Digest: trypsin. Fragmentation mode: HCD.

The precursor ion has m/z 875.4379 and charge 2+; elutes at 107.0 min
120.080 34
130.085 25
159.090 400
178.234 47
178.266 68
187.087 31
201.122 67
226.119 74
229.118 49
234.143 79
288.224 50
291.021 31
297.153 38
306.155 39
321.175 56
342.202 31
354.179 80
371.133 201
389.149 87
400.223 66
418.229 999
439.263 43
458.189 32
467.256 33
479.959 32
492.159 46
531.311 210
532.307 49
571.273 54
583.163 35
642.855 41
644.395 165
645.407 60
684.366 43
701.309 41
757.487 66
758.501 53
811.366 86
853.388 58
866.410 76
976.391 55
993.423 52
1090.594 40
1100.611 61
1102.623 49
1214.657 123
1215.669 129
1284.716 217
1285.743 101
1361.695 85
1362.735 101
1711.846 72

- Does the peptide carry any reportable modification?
  No modification to report.

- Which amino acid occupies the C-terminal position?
  K, lysine.

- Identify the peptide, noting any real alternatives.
  DSWFNDDLILLPSSK (prob. 99%)

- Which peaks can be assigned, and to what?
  {"120.080": "Imm-F", "130.085": "y1-NH3", "159.090": "Imm-W", "201.122": "int(DL-CO)", "229.118": "int(DL)", "234.143": "y2", "321.175": "y3", "342.202": "int(DLI)", "371.133": "b3-H2O", "389.149": "b3", "400.223": "y4-H2O", "418.229": "y4", "458.189": "int(NDDL)", "531.311": "y5", "644.395": "y6", "757.487": "y7", "1100.611": "y10", "1214.657": "y11", "1215.669": "y11+i"}

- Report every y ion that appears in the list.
  y2, y3, y4, y5, y6, y7, y10 and y11.

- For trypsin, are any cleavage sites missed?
  Missed sites: 0.

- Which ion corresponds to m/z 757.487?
  At m/z 757.487: y7, corresponding to the last 7 residues (ILLPSSK), charge 1+.

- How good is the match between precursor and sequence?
  The calculated m/z equals 875.4383; accordingly, the error equals -0.5 ppm.